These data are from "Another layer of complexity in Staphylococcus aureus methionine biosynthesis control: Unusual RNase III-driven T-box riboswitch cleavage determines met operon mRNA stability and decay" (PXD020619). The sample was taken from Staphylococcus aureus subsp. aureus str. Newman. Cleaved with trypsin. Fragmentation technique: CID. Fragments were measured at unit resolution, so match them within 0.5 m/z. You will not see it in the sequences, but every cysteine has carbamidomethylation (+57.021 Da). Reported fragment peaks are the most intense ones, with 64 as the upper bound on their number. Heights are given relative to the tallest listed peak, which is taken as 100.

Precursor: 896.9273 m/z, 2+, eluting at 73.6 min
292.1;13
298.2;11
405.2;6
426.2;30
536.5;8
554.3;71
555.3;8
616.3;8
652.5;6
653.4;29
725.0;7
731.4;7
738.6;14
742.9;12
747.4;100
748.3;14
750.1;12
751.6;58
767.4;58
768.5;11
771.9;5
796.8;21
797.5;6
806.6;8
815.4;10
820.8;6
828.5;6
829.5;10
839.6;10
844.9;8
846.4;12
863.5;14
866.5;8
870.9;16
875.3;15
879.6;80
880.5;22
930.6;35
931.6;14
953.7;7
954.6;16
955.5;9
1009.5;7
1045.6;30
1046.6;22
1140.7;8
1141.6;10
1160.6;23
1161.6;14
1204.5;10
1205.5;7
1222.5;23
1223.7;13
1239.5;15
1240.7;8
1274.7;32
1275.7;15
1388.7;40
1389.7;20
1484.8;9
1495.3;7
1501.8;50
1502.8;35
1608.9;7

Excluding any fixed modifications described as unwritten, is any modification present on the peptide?
Yes, this peptide has a heavy SILAC label on R14.

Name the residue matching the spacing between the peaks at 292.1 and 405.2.
They sit 113.1 apart, and that matches leucine or isoleucine (L/I) (residue mass 113.1).

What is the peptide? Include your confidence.
YQLNNDDYNVQQLR(+10.01) [0.99]

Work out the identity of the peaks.
b2 = 292.1, y2 = 298.2, b3 = 405.2, y3 = 426.2, y4-H2O = 536.5, y4 = 554.3, y4 13C = 555.3, b5-NH3 = 616.3, y5 = 653.4, b6-NH3 = 731.4, y12^2+ = 751.6, y6 = 767.4, y6 13C = 768.5, y13-H2O^2+ = 806.6, y13^2+ = 815.4, b7-NH3 = 846.4, b7 = 863.5, y7 = 930.6, y7 13C = 931.6, b8-NH3 = 1009.5, y8 = 1045.6, y8 13C = 1046.6, y9 = 1160.6, y9 13C = 1161.6, b10-NH3 = 1222.5, b10-NH3 13C = 1223.7, b10 = 1239.5, b10 13C = 1240.7, y10 = 1274.7, y10 13C = 1275.7, y11 = 1388.7, y11 13C = 1389.7, y12-NH3 = 1484.8, y12 = 1501.8, y12 13C = 1502.8, b13 = 1608.9

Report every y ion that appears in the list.
y2, y3, y4, y5, y6, y7, y8, y9, y10, y11, y12 and y13.

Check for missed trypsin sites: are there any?
Missed sites: 0.

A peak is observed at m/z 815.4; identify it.
m/z 815.4 is due to y13^2+, that is, the last 13 residues (QLNNDDYNVQQLR), charge 2+.